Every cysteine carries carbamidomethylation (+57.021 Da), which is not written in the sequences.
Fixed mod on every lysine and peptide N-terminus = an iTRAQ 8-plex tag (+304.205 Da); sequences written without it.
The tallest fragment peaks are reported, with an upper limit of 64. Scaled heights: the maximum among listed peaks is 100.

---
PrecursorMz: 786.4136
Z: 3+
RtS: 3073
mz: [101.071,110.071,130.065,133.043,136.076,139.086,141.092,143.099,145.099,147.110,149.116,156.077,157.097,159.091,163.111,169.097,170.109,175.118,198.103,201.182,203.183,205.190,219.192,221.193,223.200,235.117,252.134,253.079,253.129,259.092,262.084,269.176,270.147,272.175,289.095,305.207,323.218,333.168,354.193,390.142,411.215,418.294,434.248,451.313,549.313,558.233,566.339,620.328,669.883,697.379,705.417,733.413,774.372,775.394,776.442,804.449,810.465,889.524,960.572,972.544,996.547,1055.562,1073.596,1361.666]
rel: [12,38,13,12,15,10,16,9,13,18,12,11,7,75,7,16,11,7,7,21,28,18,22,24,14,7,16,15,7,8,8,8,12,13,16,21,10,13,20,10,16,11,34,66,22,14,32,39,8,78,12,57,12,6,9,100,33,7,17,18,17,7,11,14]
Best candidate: EWIAPATCQWIMDK
Estimated probability: 99%
Other contenders: nothing close
PTMs: only the fixed ones
Molecular formula: C93[13C]14H165N25[15N]2O28S2
Intensity explained: 56%
Backbone bonds with an ion: 11 of 13
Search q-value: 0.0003
Protein's organism: Penaeus vannamei
Neutral mass: 2356.219 Da
Residues the ladder does not order: P5-A6, C8-Q9
Peaks accounted for:
- 804.449: b4
- 697.379: y3
- 159.091: imm. W
- 451.313: y1
- 733.413: b3
- 620.328: b2
- 434.248: b1
- 810.465: y4
- 566.339: y2
- 549.313: y2-NH3
- 972.544: b6
- 996.547: y5
- 169.097: int AP
- 289.095: int CQ
- 558.233: int PATCQ
- 1361.666: b9
- 133.043: imm. C(cam)
- 705.417: a3
- 101.071: imm. Q
- 1073.596: b7
- 390.142: int TCQ
- 262.084: int TC
- 1055.562: b7-H2O

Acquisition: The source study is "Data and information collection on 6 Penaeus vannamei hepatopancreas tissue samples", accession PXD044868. Origin (species): Penaeus vannamei. Hepatopancreas protein extraction, iTRAQ labelling of pooled subgroups (3 per group), LC-MS/MS on a Q Exactive HF. Proteins were cut into peptides with trypsin. Data acquired on Q Exactive HF.